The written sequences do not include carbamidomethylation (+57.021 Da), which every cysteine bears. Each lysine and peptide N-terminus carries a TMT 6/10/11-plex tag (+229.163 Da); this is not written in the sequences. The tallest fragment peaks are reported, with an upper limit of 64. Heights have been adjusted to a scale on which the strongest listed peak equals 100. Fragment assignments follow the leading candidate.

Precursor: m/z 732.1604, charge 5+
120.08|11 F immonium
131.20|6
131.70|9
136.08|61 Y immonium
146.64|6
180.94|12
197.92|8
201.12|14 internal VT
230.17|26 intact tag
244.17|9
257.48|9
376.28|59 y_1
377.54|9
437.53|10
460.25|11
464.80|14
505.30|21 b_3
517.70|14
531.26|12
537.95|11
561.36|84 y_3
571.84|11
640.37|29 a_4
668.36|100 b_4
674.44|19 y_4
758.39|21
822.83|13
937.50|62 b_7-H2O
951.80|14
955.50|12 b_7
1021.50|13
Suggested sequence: FAGYVTSIAATELEDDDDDYSSSTSLLGQK (low, 60%)
Measured neutral mass: 3655.766 Da

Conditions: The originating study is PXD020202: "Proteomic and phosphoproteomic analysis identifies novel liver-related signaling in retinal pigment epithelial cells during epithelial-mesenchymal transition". The origin of the sample is Homo sapiens. Experimental condition: strain: hiPSC-derived retinal pigment epithelium (from IMR-90 fibroblast iPSCs); material: cells. Protease: trypsin. Instrument used: Q Exactive. The software merged each recognised isotope cluster into one peak at charge 1.